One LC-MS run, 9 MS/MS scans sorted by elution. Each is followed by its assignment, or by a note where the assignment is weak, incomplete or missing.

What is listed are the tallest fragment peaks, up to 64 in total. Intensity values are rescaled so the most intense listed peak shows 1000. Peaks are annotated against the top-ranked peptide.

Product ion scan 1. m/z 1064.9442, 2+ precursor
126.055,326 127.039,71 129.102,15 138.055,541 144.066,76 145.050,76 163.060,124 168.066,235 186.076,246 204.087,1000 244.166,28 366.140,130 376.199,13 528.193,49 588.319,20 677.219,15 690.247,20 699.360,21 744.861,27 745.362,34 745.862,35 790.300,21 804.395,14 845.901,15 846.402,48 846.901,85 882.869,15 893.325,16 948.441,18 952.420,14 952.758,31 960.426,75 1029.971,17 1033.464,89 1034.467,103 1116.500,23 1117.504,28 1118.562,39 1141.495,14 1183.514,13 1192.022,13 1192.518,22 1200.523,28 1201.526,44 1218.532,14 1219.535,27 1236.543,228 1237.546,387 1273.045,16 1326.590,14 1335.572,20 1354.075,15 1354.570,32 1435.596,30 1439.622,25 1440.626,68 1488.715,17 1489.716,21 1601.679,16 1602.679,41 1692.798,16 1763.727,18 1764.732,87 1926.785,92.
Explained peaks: 244.166 = y2; 588.319 = y5; 804.395 = y7; 677.219 = b6; 790.300 = b7; 129.102 = y1-H2O; 138.055 = ox HexNAc fragment; 144.066 = ox HexNAc fragment; 168.066 = ox HexNAc-2H2O; 186.076 = ox HexNAc-H2O; 204.087 = ox HexNAc; 366.140 = ox HexHexNAc; 528.193 = ox Hex2HexNAc; 1033.464 = Y0; 1236.543 = Y1; 1439.622 = Y2; 1601.679 = Y3; 1763.727 = Y4; 1034.467 = Y0 isotope
Top candidate: NDTDAC[+57.0215]IPK, glycosylated (about 1095 Da of glycan, composition uncertain) - 90%
Precursor neutral mass: 2127.874 Da

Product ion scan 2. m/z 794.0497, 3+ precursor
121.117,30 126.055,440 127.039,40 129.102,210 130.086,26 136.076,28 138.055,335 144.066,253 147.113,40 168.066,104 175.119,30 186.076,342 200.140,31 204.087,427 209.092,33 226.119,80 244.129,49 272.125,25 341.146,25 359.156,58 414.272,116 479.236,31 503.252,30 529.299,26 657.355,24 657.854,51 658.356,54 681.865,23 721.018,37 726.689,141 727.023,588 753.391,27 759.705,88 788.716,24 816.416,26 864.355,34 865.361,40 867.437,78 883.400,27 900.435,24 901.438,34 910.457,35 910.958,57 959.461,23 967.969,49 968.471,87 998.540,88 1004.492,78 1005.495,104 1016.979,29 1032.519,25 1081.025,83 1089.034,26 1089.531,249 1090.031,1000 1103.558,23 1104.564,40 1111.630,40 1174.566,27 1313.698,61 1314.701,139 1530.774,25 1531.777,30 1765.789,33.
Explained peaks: 147.113 = y1; 414.272 = y4; 529.299 = y5; 753.391 = y7; 867.437 = y8; 1004.492 = y9; 1103.558 = y10; 1313.698 = y12; 657.355 = y12++; 244.129 = b2; 359.156 = b3; 864.355 = b8; 129.102 = y1-H2O; 130.086 = y1-NH3; 901.438 = y17-NH3++; 226.119 = b2-H2O; 341.146 = b3-H2O; 138.055 = ox HexNAc fragment; 144.066 = ox HexNAc fragment; 168.066 = ox HexNAc-2H2O; 186.076 = ox HexNAc-H2O; 204.087 = ox HexNAc; 1089.034 = Y0++
Top candidate: DKDSTTSEPLVHNSHDGPLK with O-linked sugar of composition HexNAc1 (+203.079 Da); the site is not settled - 90%
Precursor neutral mass: 2379.127 Da

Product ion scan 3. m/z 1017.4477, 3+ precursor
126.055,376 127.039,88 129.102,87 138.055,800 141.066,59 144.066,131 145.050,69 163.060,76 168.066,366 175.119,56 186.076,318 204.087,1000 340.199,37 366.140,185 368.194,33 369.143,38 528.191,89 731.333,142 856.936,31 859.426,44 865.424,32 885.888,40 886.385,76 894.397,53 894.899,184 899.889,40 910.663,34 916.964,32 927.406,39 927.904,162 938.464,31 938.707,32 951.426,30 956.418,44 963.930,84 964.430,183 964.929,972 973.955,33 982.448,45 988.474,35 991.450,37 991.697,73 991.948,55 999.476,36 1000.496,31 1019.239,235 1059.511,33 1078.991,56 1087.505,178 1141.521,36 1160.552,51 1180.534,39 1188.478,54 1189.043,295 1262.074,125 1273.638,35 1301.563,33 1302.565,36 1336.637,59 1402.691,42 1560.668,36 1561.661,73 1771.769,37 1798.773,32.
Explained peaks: 175.119 = y1; 731.333 = y6; 859.426 = y7; 988.474 = y8; 1059.511 = y9; 1160.552 = y10; 1273.638 = y11; 1402.691 = y12; 865.424 = y15++; 927.406 = b17-NH3++; 991.450 = b18-H2O++; 138.055 = ox HexNAc fragment; 144.066 = ox HexNAc fragment; 168.066 = ox HexNAc-2H2O; 186.076 = ox HexNAc-H2O; 204.087 = ox HexNAc; 366.140 = ox HexHexNAc; 528.191 = ox Hex2HexNAc; 1087.505 = Y0++; 1189.043 = Y1++; 1262.074 = Y1+Fuc++; 991.948 = b18-H2O++ isotope
Top candidate: N[+876.3223]NTDNNVELTAEKPSENER - 90%
Molecular formula: C120H196N30O62
Explained intensity: 52%
Precursor neutral mass: 3049.321 Da

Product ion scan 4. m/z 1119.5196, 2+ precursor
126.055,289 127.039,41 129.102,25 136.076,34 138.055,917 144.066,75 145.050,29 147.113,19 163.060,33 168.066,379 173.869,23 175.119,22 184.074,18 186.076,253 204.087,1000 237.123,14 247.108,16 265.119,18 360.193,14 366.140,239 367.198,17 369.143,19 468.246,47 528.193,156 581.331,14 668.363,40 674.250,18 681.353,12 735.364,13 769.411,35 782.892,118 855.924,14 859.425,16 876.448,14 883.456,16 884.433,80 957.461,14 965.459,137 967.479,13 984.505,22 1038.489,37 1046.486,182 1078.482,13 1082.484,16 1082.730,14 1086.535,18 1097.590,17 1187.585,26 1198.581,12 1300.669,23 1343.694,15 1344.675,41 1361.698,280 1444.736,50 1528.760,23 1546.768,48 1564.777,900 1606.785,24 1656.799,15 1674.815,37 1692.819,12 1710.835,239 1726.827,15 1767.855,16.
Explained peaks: 147.113 = y1; 367.198 = y3; 468.246 = y4; 581.331 = y5; 668.363 = y6; 769.411 = y7; 883.456 = y8; 984.505 = y9; 1097.590 = y10; 265.119 = b2; 129.102 = y1-H2O; 967.479 = y9-NH3; 247.108 = b2-H2O; 360.193 = b3-H2O; 876.448 = b8-H2O; 237.123 = a2; 138.055 = ox HexNAc fragment; 144.066 = ox HexNAc fragment; 168.066 = ox HexNAc-2H2O; 186.076 = ox HexNAc-H2O; 204.087 = ox HexNAc; 366.140 = ox HexHexNAc; 528.193 = ox Hex2HexNAc; 681.353 = Y0++; 782.892 = Y1++; 855.924 = Y1+Fuc++; 884.433 = Y2++; 957.461 = Y2+Fuc++; 965.459 = Y3++; 1046.486 = Y4++; 1361.698 = Y0; 1564.777 = Y1; 1710.835 = Y1+Fuc; 1767.855 = Y2; 136.076 = imm Y
Top candidate: YTLTN[+876.3223]TSITGYK - 90%
Molecular formula: C95H152N16O45
Explained intensity: 85%
Species: Bombyx mori
Precursor neutral mass: 2237.025 Da

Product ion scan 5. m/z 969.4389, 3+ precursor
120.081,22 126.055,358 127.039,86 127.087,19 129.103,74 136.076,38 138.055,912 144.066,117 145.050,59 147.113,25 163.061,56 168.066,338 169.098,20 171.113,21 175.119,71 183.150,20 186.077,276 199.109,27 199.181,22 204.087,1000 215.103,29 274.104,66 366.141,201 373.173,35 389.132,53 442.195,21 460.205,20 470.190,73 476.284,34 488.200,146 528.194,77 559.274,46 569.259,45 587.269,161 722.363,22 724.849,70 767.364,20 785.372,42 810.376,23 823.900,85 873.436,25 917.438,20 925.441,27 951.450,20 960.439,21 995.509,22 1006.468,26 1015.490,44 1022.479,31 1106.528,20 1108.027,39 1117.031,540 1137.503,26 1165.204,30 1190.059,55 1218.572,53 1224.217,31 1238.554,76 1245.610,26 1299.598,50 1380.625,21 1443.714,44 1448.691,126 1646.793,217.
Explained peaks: 175.119 = y1; 476.284 = y4; 1245.610 = y11; 1443.714 = y13; 722.363 = y13++; 215.103 = b2; 373.173 = b4; 488.200 = b5; 587.269 = b6; 785.372 = b8; 995.509 = b10; 470.190 = b5-H2O; 569.259 = b6-H2O; 767.364 = b8-H2O; 460.205 = a5; 559.274 = a6; 138.055 = ox HexNAc fragment; 144.066 = ox HexNAc fragment; 168.066 = ox HexNAc-2H2O; 186.077 = ox HexNAc-H2O; 204.087 = ox HexNAc; 366.141 = ox HexHexNAc; 528.194 = ox Hex2HexNAc; 1015.490 = Y0++; 1117.031 = Y1++; 1190.059 = Y1+Fuc++; 1218.572 = Y2++; 1299.598 = Y3++; 1380.625 = Y4++; 171.113 = int(PT-CO); 199.109 = int(PT); 274.104 = int(DTG); 389.132 = int(DTGD)
Top candidate: VDTGDVPTPITDNN[+876.3223]DTSIR - 90%
Molecular formula: C117H192N26O59
Explained intensity: 73%
Species: Bombyx mori
Precursor neutral mass: 2905.295 Da

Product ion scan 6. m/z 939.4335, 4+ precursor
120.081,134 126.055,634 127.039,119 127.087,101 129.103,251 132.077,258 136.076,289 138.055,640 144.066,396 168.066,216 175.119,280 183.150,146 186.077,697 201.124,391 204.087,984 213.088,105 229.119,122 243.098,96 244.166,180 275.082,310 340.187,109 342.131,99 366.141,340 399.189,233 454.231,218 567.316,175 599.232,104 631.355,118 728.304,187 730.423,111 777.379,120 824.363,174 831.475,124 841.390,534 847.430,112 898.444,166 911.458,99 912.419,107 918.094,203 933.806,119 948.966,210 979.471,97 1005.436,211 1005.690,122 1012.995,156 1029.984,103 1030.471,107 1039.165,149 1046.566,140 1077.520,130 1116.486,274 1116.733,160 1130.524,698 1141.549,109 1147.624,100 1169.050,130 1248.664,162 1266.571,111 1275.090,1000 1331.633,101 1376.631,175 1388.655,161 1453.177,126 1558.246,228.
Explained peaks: nothing assigned
Top candidate: not identified
Precursor neutral mass: 3753.705 Da

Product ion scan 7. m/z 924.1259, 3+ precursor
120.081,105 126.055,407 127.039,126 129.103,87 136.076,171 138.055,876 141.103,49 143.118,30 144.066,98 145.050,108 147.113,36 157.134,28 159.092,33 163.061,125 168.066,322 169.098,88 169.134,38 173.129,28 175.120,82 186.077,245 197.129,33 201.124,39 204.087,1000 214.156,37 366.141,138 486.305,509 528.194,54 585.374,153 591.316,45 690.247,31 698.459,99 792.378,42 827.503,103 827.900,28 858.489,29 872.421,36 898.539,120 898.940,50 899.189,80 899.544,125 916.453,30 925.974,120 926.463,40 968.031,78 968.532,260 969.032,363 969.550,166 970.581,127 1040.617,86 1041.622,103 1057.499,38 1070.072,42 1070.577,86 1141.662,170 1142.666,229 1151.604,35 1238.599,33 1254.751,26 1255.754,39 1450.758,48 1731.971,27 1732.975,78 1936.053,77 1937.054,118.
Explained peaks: 175.120 = y1; 486.305 = y4; 585.374 = y5; 698.459 = y6; 827.503 = y7; 898.539 = y8; 1040.617 = y10; 1141.662 = y11; 1254.751 = y12; 201.124 = b2; 591.316 = b5; 173.129 = a2; 138.055 = ox HexNAc fragment; 144.066 = ox HexNAc fragment; 168.066 = ox HexNAc-2H2O; 186.077 = ox HexNAc-H2O; 204.087 = ox HexNAc; 366.141 = ox HexHexNAc; 528.194 = ox Hex2HexNAc; 968.031 = Y1++; 1731.971 = Y0; 169.134 = int(VP-CO); 197.129 = int(VP); 136.076 = imm Y; 899.544 = y8 isotope; 1041.622 = y10 isotope; 1142.666 = y11 isotope; 1255.754 = y12 isotope
Top candidate: VTYNITAAAELVPLTR, glycosylated (about 1038 Da of glycan, composition uncertain) - 90%
Precursor neutral mass: 2769.356 Da

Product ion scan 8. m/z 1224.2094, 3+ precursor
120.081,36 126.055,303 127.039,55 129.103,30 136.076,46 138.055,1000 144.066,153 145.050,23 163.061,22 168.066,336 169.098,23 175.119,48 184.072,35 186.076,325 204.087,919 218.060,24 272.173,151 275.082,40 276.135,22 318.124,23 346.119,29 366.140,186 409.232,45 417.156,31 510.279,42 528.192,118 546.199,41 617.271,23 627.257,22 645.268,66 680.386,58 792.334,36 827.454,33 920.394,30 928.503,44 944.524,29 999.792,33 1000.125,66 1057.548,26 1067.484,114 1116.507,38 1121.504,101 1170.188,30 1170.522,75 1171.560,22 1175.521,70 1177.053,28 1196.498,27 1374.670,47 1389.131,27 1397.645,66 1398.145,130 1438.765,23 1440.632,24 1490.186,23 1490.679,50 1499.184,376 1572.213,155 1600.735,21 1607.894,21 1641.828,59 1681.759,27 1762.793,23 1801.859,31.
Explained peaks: 175.119 = y1; 272.173 = y2; 409.232 = y3; 510.279 = y4; 680.386 = y6; 827.454 = y7; 928.503 = y8; 1057.548 = y9; 218.060 = b2; 275.082 = b3; 346.119 = b4; 417.156 = b5; 546.199 = b6; 645.268 = b7; 792.334 = b8; 920.394 = b9; 1196.498 = b11; 627.257 = b7-H2O; 318.124 = a4; 617.271 = a7; 138.055 = ox HexNAc fragment; 144.066 = ox HexNAc fragment; 168.066 = ox HexNAc-2H2O; 186.076 = ox HexNAc-H2O; 204.087 = ox HexNAc; 366.140 = ox HexHexNAc; 528.192 = ox Hex2HexNAc; 999.792 = Y1+++; 1067.484 = Y2+++; 1121.504 = Y3+++; 1175.521 = Y4+++; 1397.645 = Y0++; 1499.184 = Y1++; 1572.213 = Y1+Fuc++; 1600.735 = Y2++; 1681.759 = Y3++; 169.098 = int(PA); 276.135 = int(FQ); 120.081 = imm F; 1000.125 = Y1+++ isotope; 1398.145 = Y0++ isotope
Top candidate: GC[+57.0215]GAAEVFQFEC[+57.0215]PAVN[+876.3223]ETFGLTHPR - 90%
Molecular formula: C156H236N36O62S2
Explained intensity: 83%
Species: Bombyx mori
Precursor neutral mass: 3669.606 Da

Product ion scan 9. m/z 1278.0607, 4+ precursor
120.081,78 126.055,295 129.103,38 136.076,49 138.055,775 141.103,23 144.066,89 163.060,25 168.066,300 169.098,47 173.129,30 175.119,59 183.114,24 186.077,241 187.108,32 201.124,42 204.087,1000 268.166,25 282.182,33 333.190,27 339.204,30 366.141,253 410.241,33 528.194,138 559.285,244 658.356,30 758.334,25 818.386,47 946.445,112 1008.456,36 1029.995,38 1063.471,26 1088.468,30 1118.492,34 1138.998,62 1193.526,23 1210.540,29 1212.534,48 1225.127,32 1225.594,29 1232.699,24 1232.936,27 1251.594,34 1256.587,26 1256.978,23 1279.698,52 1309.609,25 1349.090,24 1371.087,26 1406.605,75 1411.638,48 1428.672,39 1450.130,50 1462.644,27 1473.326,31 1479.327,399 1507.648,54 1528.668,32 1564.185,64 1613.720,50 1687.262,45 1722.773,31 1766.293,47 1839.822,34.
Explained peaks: 175.119 = y1; 333.190 = y3; 559.285 = y5; 658.356 = y6; 818.386 = y7; 946.445 = y9; 1118.492 = y11; 1008.456 = y18++; 1088.468 = y19++; 1138.998 = y20++; 1212.534 = y21++; 1462.644 = y26++; 201.124 = b2; 758.334 = b7; 1063.471 = b10; 1210.540 = b11; 1309.609 = b12; 183.114 = b2-H2O; 282.182 = b3-H2O; 1193.526 = b11-NH3; 1349.090 = b24-NH3++; 173.129 = a2; 138.055 = ox HexNAc fragment; 144.066 = ox HexNAc fragment; 168.066 = ox HexNAc-2H2O; 186.077 = ox HexNAc-H2O; 204.087 = ox HexNAc; 366.141 = ox HexHexNAc; 528.194 = ox Hex2HexNAc; 1411.638 = Y0+++; 1479.327 = Y1+++; 120.081 = imm F
Top candidate: VTVNDNDFSAFVIDSAN[+876.3223]FTC[+57.0215]RPNEIQC[+57.0215]GDGAC[+57.0215]VPESAR - 90%
Molecular formula: C210H326N54O88S3
Explained intensity: 75%
Precursor neutral mass: 5108.214 Da

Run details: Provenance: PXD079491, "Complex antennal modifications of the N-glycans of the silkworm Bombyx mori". The sample was taken from Bombyx mori. The study characterises the N-glycome and N-glycoproteome of the silkworm Bombyx mori larvae and pupae, including virus-susceptible and virus-resistant strains, and finds glucuronylated and phosphorylcholine-modified glycans. The deposited run is a HILIC-enriched tryptic glycopeptide sample used to identify which proteins carry these glycans. Sample details: extract: HILIC glycopeptide enrichment, trypsin in-solution digest. Digest: trypsin. The measurements used Q Exactive HF as the mass spectrometer and HCD for fragmentation.